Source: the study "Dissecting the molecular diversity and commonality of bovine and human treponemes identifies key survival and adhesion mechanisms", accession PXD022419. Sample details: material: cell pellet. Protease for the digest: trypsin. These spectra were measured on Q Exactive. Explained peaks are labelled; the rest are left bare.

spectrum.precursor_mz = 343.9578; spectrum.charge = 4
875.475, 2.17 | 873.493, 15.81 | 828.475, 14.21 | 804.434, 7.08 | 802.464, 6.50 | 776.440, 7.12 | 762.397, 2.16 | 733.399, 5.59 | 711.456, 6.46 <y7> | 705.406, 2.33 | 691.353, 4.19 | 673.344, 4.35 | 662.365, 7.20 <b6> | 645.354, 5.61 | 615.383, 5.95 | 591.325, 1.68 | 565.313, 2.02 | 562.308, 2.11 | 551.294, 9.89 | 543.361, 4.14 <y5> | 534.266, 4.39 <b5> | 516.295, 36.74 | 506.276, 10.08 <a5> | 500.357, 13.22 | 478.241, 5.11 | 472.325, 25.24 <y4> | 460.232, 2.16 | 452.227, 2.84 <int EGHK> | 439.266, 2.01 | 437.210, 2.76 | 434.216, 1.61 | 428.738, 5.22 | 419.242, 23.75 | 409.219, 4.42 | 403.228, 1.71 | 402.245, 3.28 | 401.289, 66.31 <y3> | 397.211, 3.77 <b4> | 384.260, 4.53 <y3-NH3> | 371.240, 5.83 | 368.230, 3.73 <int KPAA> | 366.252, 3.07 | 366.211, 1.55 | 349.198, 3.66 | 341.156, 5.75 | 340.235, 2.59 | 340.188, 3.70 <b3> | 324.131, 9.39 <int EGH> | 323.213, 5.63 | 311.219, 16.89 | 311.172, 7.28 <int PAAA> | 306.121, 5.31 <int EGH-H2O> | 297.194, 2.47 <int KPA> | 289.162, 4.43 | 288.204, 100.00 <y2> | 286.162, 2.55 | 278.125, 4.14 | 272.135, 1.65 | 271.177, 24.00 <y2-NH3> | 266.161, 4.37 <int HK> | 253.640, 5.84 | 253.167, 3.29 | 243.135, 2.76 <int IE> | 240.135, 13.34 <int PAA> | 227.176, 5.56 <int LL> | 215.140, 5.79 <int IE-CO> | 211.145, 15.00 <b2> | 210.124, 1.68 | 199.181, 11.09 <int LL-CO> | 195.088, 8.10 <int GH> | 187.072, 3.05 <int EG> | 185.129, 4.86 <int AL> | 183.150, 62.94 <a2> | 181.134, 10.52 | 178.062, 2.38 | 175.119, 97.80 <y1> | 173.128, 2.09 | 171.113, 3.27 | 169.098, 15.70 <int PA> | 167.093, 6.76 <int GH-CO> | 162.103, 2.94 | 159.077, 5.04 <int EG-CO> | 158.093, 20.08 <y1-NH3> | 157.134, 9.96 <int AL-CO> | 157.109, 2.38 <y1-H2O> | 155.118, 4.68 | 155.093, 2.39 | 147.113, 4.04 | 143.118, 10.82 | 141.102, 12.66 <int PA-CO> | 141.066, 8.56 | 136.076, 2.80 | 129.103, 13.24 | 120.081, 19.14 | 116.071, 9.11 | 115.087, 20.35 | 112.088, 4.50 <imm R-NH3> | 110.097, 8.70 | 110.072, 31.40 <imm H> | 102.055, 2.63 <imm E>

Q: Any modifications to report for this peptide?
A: No modification to report.

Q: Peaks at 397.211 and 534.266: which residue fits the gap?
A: Spacing 137.055 -> histidine (H), residue mass 137.059.

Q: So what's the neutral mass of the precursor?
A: 1371.802 Da, which is the difference m/z − 1.00728 multiplied by 4.

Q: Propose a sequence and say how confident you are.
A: PIEGHKPAAALLR (99%)